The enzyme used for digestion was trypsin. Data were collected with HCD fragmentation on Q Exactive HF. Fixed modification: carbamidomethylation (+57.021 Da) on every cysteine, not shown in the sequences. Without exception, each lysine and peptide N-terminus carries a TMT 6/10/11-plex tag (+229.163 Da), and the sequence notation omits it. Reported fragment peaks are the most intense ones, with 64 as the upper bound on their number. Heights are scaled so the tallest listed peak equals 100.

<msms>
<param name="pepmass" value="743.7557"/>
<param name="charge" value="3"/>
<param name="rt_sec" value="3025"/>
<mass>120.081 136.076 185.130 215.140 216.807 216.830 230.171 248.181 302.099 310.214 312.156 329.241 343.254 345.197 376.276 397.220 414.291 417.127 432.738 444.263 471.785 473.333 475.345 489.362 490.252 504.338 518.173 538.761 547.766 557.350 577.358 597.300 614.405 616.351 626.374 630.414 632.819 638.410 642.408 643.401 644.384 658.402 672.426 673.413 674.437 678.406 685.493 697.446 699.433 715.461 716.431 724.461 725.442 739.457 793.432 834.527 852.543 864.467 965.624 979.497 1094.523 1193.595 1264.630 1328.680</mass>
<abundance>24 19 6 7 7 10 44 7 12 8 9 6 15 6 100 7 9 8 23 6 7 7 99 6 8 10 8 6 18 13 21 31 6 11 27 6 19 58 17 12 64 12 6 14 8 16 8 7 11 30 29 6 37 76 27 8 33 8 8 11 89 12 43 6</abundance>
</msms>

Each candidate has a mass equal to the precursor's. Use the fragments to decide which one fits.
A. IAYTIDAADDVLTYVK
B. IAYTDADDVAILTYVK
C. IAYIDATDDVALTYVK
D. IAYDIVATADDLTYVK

B, IAYTDADDVAILTYVK.

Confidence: 99%
Peak identities:
Y immonium	136.076
int AI	185.130
int LT	215.140
tag ion	230.171
int DAD	302.099
b1	343.254
y1	376.276
b2	414.291
int DADD	417.127
y2	475.345
b3	577.358
y3	638.410
b4	678.406
y4	739.457
b5	793.432
y5-H2O	834.527
y5	852.543
b6	864.467
y6	965.624
b7	979.497
b8	1094.523
b9	1193.595
b10	1264.630